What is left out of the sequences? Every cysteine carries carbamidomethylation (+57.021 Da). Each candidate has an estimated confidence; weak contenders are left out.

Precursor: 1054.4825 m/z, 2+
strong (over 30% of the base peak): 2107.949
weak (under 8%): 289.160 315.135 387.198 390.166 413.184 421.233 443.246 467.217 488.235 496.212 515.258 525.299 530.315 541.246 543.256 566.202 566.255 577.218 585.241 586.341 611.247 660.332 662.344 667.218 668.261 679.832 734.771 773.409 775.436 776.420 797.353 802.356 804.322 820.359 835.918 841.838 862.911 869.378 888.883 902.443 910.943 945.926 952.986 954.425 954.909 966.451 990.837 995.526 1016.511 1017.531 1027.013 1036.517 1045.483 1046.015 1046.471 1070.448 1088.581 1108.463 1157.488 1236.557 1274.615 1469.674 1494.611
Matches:
* LSWQVEEDEDKDWVSSR 90%
Elemental formula: C91H134N24O34
Theoretical neutral mass: 2106.9494 Da
Backbone bonds with an ion: 5 of 16
Measured neutral mass: 2106.950 Da
Stretches of unproven order: L1-S2, D8-R17
Interpreted peaks: b(3) (387.198) | y(8)-NH3 2+ (488.235) | b(4) (515.258) | y(13) 2+ (797.353) | y(15)-NH3 2+ (945.926) | y(15) 2+ (954.425) | p-H2O 2+ (1045.483) | y(10) (1236.557) | y(12) (1494.611) | p (2107.949)

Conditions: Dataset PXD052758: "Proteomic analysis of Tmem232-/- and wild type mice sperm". This sample is of Mus musculus origin. Sample conditions: material: sperm from caudal epididymis; time: 8 weeks old; multiplexed genotypes: Tmem232 knockout and wild type. Enzyme used for proteolysis: trypsin. MS used: timsTOF Pro. Fragment peaks have been charge-reduced to 1+ wherever their charge could be determined.